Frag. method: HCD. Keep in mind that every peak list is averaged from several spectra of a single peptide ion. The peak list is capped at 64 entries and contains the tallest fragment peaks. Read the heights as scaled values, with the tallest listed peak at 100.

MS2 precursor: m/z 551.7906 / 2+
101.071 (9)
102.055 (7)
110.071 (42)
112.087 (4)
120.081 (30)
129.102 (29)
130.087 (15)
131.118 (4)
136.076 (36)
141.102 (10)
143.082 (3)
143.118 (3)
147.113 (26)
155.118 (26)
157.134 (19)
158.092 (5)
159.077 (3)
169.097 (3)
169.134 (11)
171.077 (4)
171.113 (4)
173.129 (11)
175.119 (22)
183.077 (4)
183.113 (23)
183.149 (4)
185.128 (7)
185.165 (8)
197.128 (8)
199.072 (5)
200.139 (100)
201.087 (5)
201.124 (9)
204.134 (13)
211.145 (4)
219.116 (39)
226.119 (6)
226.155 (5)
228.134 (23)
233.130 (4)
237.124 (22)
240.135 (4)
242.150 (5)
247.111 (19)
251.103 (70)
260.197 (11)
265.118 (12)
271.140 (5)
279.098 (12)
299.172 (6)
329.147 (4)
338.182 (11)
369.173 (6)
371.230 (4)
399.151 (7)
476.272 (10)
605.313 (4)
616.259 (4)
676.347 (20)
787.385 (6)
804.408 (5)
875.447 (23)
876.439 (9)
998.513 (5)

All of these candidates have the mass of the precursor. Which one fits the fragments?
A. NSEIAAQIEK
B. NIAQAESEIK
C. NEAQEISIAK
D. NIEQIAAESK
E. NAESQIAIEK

Option B. Match counts for b and y ions: 1 for A, 9 for B, 1 for C, 3 for D and 1 for E.

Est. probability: 0.99
Ion assignments: 147.113: y1, 260.197: y2, 476.272: y4, 605.313: y5, 676.347: y6, 804.408: y7, 875.447: y8, 228.134: b2, 299.172: b3, 129.102: y1-H2O, 130.087: y1-NH3, 371.230: y3-H2O, 787.385: y7-NH3, 200.139: a2, 271.140: AQA internal, 329.147: QAE internal, 101.071: immonium Q, 102.055: immonium E, 876.439: y8 isotope